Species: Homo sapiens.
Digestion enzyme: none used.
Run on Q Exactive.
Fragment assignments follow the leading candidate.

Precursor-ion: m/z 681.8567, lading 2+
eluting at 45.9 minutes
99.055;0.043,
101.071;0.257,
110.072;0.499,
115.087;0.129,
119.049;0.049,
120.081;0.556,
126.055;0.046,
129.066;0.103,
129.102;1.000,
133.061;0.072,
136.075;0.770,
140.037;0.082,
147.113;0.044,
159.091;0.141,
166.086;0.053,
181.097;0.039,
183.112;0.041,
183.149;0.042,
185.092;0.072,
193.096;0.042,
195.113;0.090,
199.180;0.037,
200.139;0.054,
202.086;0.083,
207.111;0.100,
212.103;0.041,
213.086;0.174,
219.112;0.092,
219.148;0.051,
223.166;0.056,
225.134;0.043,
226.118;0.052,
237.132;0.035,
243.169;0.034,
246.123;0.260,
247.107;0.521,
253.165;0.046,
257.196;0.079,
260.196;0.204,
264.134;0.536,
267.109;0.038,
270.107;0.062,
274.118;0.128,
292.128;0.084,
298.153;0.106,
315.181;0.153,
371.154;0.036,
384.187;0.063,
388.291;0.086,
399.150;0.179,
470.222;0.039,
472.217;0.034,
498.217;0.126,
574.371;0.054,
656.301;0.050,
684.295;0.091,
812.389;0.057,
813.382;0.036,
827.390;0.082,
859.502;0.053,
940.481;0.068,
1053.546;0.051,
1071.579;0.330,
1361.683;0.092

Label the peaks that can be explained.
ion	m/z
y2	260.20
y3	388.29
y4	574.37
y7	859.50
y9	1071.58
b2	292.13
y2-NH3	243.17
b2-H2O	274.12
a1	101.07
a2	264.13
int(PDG)	270.11
int(PDGE)	399.15
int(GEVW)	472.22
int(PDGEV)	498.22
int(PDGEVW)	684.30
immonium Y	136.08
immonium W	159.09

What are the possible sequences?
QYPDGEVWKKL
Assignment confidence: 0.99